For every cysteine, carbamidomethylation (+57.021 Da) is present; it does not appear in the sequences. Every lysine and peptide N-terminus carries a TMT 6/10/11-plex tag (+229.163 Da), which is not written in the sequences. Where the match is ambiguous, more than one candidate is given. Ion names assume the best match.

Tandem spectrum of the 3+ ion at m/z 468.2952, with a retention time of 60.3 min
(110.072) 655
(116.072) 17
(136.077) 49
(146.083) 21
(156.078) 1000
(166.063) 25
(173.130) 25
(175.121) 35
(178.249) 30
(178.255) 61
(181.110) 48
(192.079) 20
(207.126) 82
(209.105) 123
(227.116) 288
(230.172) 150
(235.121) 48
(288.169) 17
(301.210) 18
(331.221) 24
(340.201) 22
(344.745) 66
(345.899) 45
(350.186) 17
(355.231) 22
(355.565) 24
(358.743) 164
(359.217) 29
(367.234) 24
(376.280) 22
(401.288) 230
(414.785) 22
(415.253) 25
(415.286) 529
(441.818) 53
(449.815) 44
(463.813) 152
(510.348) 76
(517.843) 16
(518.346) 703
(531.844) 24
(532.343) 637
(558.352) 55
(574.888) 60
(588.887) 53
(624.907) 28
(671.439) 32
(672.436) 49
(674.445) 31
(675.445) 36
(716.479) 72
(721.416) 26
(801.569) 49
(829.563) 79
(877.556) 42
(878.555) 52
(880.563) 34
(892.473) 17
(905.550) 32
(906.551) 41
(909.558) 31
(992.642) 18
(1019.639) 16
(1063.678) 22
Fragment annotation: 156.08 (y1); 110.07 (imm H); 532.34 (b5 2+); 415.29 (b3 2+); 227.12 (y2); 358.74 (b2 2+); 463.81 (b4 2+); 230.17 (cleaved tag); 209.11 (y2-H2O); 207.13 (int. PH-CO); 829.56 (b3); 716.48 (b2); 588.89 (b6 2+); 801.57 (a3); 235.12 (int. PH); 359.22 (b1); 331.22 (a1); 1063.68 (b5); 340.20 (y3)
Candidate sequences: {"EKLPHIAH": 0.99}
PTMs: only the fixed ones
Molecular formula: C59[13C]8H109N15[15N]2O15
Error: +9.9 ppm
Peptide ends: one end was not made by the enzyme
Order not shown by the fragments: none

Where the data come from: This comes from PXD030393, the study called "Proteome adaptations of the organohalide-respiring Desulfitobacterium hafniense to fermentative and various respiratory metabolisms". The sample originates from Desulfitobacterium hafniense DCB-2. The sample: strain: DCB-2; material: cells; extract: OFF-Gel peptide fraction; fraction: 10. Digestion enzyme: trypsin. The fragmentation method was HCD, and the measurements were made on Orbitrap Fusion Lumos.